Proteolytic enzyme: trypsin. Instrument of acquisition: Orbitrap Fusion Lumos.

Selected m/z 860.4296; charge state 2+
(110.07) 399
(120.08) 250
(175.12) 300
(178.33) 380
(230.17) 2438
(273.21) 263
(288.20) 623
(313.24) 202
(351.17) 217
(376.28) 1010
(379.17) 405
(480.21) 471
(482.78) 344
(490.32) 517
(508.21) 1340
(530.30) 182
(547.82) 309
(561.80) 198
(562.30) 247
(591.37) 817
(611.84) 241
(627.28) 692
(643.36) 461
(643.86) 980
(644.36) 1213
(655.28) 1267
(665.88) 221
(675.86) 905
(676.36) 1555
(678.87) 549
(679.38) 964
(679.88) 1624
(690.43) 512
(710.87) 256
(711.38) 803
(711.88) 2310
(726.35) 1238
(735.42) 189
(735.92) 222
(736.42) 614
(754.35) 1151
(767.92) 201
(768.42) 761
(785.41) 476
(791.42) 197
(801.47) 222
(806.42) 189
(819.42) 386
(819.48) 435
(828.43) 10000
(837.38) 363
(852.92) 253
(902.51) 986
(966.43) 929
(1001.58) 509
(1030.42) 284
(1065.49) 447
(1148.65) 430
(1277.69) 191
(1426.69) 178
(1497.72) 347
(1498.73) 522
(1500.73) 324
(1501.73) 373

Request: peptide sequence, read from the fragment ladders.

Precursor m/z 860.4296, charge 2+, neutral mass 1718.845 Da.

y fragments, read from the C-terminus, starting with one water and one proton (19.018):
y1 376.28: +357.26 = K(+229.16)
y2 490.32: +114.04 = N
y3 591.37: +101.05 = T
y4 690.43: +99.06 = V
y5 819.48: +129.05 = E
Spacing between the final y ion and MH+: 900.37 = a gap of unknown composition

b series, read from the N-terminus, beginning at a proton (1.007):
b1 379.17: +378.16 = C(+45.99) with the terminal +229.16
b2 508.21: +129.04 = E
b3 655.28: +147.07 = F
b4 754.35: +99.07 = V
b6 1030.42: +276.07 = possibly E + M(+15.99)

Given the precursor mass, the b ion at 754.35 and the y ion at 819.48 break bonds that are 147.03 apart: M(+15.99)

The peptide comes out as (tmt)-C(mmts)EFVM(ox)EVTNK(tmt), calculated mass 1718.845 Da.

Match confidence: 99%
Identified fragments: 376.28 = y1; 490.32 = y2; 591.37 = y3; 690.43 = y4; 819.48 = y5; 379.17 = b1; 508.21 = b2; 655.28 = b3; 754.35 = b4; 1030.42 = b6; 801.47 = y5-H2O; 902.51 = y6-CH4SO; 1001.58 = y7-CH4SO; 1148.65 = y8-CH4SO; 1277.69 = y9-CH4SO; 837.38 = b5-CH4SO; 966.43 = b6-CH4SO; 1065.49 = b7-CH4SO; 351.17 = a1; 480.21 = a2; 627.28 = a3; 726.35 = a4; 828.43 = precursor-CH4SO²⁺; 120.08 = Imm-F; 230.17 = tag ion